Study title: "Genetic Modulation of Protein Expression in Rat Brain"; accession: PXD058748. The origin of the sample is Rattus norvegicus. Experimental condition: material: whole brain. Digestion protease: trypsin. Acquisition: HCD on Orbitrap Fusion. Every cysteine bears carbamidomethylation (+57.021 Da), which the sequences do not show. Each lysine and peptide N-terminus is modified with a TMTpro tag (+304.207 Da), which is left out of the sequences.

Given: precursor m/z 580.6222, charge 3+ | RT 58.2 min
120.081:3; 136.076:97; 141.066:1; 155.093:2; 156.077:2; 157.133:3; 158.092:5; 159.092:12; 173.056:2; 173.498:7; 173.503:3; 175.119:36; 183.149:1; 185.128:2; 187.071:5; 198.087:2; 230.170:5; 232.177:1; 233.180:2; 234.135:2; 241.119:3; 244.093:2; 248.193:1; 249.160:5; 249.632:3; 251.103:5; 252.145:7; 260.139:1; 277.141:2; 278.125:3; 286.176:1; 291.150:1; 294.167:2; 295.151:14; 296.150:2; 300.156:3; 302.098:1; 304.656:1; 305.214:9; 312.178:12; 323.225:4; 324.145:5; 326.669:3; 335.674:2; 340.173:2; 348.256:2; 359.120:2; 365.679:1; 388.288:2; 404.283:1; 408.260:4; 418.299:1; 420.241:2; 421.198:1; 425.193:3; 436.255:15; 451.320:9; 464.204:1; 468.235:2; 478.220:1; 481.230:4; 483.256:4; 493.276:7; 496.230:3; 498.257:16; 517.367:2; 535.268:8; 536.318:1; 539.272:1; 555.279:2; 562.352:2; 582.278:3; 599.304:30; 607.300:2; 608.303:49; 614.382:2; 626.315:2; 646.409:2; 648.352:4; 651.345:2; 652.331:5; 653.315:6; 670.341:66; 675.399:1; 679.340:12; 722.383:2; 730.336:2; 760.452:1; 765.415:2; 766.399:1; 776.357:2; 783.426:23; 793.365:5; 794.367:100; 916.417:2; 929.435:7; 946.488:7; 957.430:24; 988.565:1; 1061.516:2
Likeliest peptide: MGDADYLATWHR - 99%
Mods: only the fixed ones
Formula: C71[13C]7H115N19[15N]2O22S
Calculated monoisotopic mass: 1738.8422 Da
Explained intensity: 82%
Cleavages seen: 11 of 11
From protein: Protein deacetylase HDAC6 (Hdac6, A0A8I6GM68)
Location: 740-751
Protein's organism: Rattus norvegicus
Precursor neutral mass: 1738.845 Da
Residues whose order the peaks leave open: none
Labelled peaks: 794.367 -> b5, 136.076 -> immonium Y, 670.341 -> y5, 608.303 -> b3, 175.119 -> y1, 599.304 -> y4, 957.430 -> b6, 783.426 -> y6, 498.257 -> y3, 436.255 -> b1, 295.151 -> y2-NH3, 312.178 -> y2, 159.092 -> immonium W, 679.340 -> b4, 305.214 -> tag ion, 946.488 -> y7, 929.435 -> a6, 493.276 -> b2, 653.315 -> y5-NH3, 652.331 -> y5-H2O, 324.145 -> internal WH, 158.092 -> y1-NH3, 187.071 -> internal DA, 481.230 -> y3-NH3, 408.260 -> a1, 582.278 -> y4-NH3, 300.156 -> y4 2+, 157.133 -> internal LA-CO, 241.119 -> y3-NH3 2+, 496.230 -> internal ATWH, 249.632 -> y3 2+, 326.669 -> y5-H2O 2+, 425.193 -> internal TWH, 185.128 -> internal LA, 765.415 -> y6-H2O, 359.120 -> internal GDAD, 294.167 -> y2-H2O, 651.345 -> a4, 173.056 -> internal GD, 1061.516 -> y8, 335.674 -> y5 2+, 776.357 -> b5-H2O, 244.093 -> internal GDA, 296.150 -> internal WH-CO, 291.150 -> y4-H2O 2+, 766.399 -> y6-NH3, 286.176 -> internal LAT, 302.098 -> internal DAD